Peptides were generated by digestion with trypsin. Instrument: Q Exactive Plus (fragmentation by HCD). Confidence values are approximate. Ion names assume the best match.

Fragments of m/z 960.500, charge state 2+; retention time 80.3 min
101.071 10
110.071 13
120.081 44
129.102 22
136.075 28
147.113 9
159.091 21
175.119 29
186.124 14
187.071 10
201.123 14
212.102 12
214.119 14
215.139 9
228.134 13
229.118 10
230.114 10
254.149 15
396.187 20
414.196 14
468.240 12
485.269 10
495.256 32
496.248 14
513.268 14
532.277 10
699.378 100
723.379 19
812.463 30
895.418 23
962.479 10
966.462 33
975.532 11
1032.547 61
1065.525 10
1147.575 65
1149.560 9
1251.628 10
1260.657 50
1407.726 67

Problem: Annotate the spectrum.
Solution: 1407.726: y12 | 1147.575: y10 | 1032.547: y9 | 1260.657: y11 | 120.081: Imm-F | 495.256: b5-18 | 175.119: y1 | 396.187: b4-18 | 414.196: b4 | 513.268: b5 | 214.119: int(NV) | 201.123: int(LD-28) | 186.124: int(NV-28) | 228.134: int(IN) | 975.532: y8 | 187.071: b2 | 229.118: int(LD) | 485.269: a5

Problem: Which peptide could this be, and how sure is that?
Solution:
  EGINVFLDGFVPTENLR (0.99)

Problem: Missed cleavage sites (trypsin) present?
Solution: There are none.